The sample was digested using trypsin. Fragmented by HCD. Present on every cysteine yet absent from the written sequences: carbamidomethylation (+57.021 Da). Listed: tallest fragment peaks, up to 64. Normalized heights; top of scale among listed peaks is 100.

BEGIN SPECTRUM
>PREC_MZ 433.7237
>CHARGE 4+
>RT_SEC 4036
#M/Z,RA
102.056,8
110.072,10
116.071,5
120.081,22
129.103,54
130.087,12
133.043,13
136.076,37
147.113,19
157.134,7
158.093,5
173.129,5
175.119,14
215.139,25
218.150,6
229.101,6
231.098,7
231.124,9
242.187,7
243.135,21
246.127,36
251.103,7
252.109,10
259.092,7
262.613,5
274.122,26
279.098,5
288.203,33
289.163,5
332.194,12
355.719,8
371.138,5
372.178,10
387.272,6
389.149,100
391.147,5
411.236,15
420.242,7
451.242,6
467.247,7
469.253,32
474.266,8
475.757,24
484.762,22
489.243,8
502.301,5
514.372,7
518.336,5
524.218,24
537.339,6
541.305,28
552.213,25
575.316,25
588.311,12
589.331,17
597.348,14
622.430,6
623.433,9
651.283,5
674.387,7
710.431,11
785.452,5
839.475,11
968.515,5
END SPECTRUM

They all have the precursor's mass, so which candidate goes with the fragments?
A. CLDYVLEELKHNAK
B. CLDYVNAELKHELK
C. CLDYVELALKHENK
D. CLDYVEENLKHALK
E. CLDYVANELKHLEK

A

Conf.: 99%
Labelled peaks: [(147.113, "y1 +K"), (218.150, "y2 +A"), (332.194, "y3 +N"), (469.253, "y4 +H"), (597.348, "y5 +K"), (710.431, "y6 +L"), (355.719, "y6++"), (839.475, "y7 +E"), (420.242, "y7++"), (968.515, "y8 +E"), (484.762, "y8++"), (541.305, "y9++ +L"), (274.122, "b2 +CL"), (389.149, "b3 +D"), (552.213, "b4 +Y"), (651.283, "b5 +V"), (129.103, "y1-H2O"), (130.087, "y1-NH3"), (451.242, "y4-H2O"), (411.236, "y7-H2O++"), (475.757, "y8-H2O++"), (371.138, "b3-H2O"), (133.043, "a1"), (246.127, "a2"), (524.218, "a4"), (215.139, "int(LE-CO)"), (231.098, "int(EE-CO)"), (242.187, "int(LK)"), (243.135, "int(LE)"), (251.103, "int(DY-CO)"), (252.109, "int(HN)"), (259.092, "int(EE)"), (279.098, "int(DY)"), (372.178, "int(LEE)"), (102.056, "imm(E)"), (110.072, "imm(H)"), (136.076, "imm(Y)")]